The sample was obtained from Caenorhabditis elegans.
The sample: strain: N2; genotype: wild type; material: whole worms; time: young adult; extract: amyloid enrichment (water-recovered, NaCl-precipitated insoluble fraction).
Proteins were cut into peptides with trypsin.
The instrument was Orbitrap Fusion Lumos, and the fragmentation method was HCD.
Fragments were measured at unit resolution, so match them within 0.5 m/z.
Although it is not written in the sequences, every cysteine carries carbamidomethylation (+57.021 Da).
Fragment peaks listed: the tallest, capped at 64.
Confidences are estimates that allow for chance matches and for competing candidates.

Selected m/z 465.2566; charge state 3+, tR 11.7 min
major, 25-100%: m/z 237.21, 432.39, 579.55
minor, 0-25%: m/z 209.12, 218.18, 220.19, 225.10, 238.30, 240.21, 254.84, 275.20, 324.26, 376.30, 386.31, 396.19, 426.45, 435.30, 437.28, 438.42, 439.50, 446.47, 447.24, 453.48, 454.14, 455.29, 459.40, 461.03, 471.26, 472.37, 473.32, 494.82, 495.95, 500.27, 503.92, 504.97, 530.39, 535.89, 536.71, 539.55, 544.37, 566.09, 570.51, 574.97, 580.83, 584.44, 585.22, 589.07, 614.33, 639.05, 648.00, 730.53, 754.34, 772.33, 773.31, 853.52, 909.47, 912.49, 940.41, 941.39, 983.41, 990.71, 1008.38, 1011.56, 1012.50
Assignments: 218.18 = y2 | 386.31 = y4 | 473.32 = y5 | 544.37 = y6 | 730.53 = y8 | 535.89 = y11²⁺ | 579.55 = y12²⁺ | 648.00 = y13²⁺ | 432.39 = y13³⁺ | 237.21 = b2 | 324.26 = b3 | 504.97 = b10²⁺ | 220.19 = b2-NH3 | 495.95 = b10-H2O²⁺ | 459.40 = prec-H2O³⁺
Top candidate: VHSAIRADASPAAK (confidence 0.99)
Monoisotopic mass: 1392.7474 Da | Precursor mass error: +0.4 ppm | Intensity explained: 58% | Bond coverage: 8 of 13 | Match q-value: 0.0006 | Source protein: Large ribosomal subunit protein uL18 (rpl-5, P49405) | Location: 242-255 | Organism: Caenorhabditis elegans | Residues whose order the peaks leave open: A4-R6, A7-D8, P11-A12, A13-K14